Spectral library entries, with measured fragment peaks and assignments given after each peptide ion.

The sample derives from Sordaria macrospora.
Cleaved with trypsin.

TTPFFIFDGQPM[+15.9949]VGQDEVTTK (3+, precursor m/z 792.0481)
#1 175.10;0.047
#2 181.10;0.063
#3 203.10;0.065 "b2"
#4 217.13;0.101 "int. PF-CO"
#5 233.16;0.041 "int. FI-CO"
#6 245.10;0.260 "int. PM[+15.9949]"
#7 245.13;0.210 "int. PF"
#8 248.16;0.074 "y2"
#9 261.16;0.052 "int. FI"
#10 263.10;0.094 "int. FD"
#11 301.11;0.041 "int. DGQ"
#12 337.15;0.037
#13 344.16;0.087 "int. PM[+15.9949]V"
#14 349.21;0.149 "y3"
#15 392.20;0.347 "int. PFF"
#16 448.19;0.052 "int. FDGQ"
#17 448.28;0.060 "y4"
#18 477.29;0.074
#19 505.28;0.159 "int. PFFI"
#20 576.28;0.037 "b5-H2O"
#21 577.32;0.084 "y5"
#22 611.30;0.091
#23 624.35;0.036
#24 644.27;0.028 "int. PM[+15.9949]VGQD"
#25 652.35;0.087 "int. PFFIF"
#26 671.36;0.070
#27 689.37;0.064 "b6-H2O"
#28 692.35;0.104 "y6"
#29 767.38;0.132 "int. PFFIFD"
#30 773.31;0.036
#31 803.38;0.034 "y7-NH3"
#32 820.40;0.057 "y7"
#33 841.42;0.096
#34 872.38;0.045
#35 877.43;0.624 "y8"
#36 952.45;0.169
#37 976.49;0.437 "y9"
#38 1123.53;0.061 "y10"
#39 1156.59;0.456 "y11-CH4SO"
#40 1220.58;1.000 "y11"
Conf.: 0.99

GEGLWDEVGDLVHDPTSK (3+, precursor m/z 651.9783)
#1 141.06;0.238
#2 143.12;0.169 "int. GL-CO"
#3 147.11;0.073 "y1"
#4 159.08;0.272 "a2"
#5 159.09;0.418 "immonium W"
#6 171.11;0.056 "int. GL"
#7 187.07;0.407 "b2"
#8 234.15;0.178 "y2"
#9 244.09;0.674 "b3"
#10 245.07;0.141
#11 253.09;0.101 "int. HD"
#12 255.13;0.095
#13 285.09;0.162
#14 302.11;0.237 "int. WD"
#15 311.17;0.134
#16 329.18;0.360
#17 414.23;0.082 "y4-H2O"
#18 431.16;0.230 "int. WDE"
#19 432.24;1.000 "y4"
#20 547.27;0.219 "y5"
#21 584.80;0.060
#22 637.29;0.135
#23 640.32;0.062 "y12-NH3++"
#24 684.33;0.489 "y6"
#25 706.33;0.088 "y13++"
#26 706.84;0.209
#27 736.36;0.055
#28 783.39;0.197 "y7"
#29 791.36;0.143
#30 799.38;0.053 "y14++"
#31 799.88;0.230
#32 896.47;0.175
#33 980.44;0.087
#34 1011.51;0.074 "y9"
#35 1068.54;0.501 "y10"
#36 1166.49;0.059
#37 1167.53;0.174
#38 1168.58;0.162
#39 1297.63;0.055
#40 1412.66;0.128
Conf.: 0.99